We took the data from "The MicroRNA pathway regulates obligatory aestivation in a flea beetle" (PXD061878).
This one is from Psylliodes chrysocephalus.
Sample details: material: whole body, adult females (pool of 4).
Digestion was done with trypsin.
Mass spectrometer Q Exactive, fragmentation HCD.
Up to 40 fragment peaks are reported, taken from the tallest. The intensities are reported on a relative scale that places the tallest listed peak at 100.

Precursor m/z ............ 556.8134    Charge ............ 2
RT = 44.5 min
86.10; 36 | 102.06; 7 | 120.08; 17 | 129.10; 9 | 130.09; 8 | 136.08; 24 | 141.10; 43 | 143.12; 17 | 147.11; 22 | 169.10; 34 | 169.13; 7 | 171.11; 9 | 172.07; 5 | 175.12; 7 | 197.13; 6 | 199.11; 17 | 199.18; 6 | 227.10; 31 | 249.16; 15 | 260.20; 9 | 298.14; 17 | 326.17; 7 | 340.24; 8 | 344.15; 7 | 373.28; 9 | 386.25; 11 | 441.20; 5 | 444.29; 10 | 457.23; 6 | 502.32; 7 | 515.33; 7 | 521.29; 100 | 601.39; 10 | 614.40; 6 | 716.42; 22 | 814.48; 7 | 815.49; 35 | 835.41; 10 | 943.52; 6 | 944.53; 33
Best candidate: APEVDVELLK [confident, 99%]
Modifications: none
Calculated mass: 1111.6125 Da
Error: -0.2 ppm
Share of listed intensity explained: 74%
Backbone bonds with an ion: 9 of 9
Protein: Uncharacterized protein (PSYICH_LOCUS13462, A0A9P0GL72)
Location: 32-41
Stretches of unproven order: none
Assignments:
- 86.10: L/I immonium
- 102.06: E immonium
- 129.10: y1-H2O
- 130.09: y1-NH3
- 141.10: a2
- 147.11: y1
- 169.10: b2
- 199.11: int. PE-CO
- 227.10: int. PE
- 260.20: y2
- 298.14: b3
- 326.17: int. PEV
- 344.15: int. EVD
- 373.28: y3
- 441.20: int. PEVD
- 457.23: int. DVEL
- 502.32: y4
- 521.29: y9 2+
- 601.39: y5
- 716.42: y6
- 815.49: y7
- 835.41: b8-H2O
- 944.53: y8
Further peaks fit a co-eluting peptide: GIEAEVINLR [z=2] - b2 171.11, y1 175.12, y4 515.33, y5 614.40, y7 814.48, y8 943.52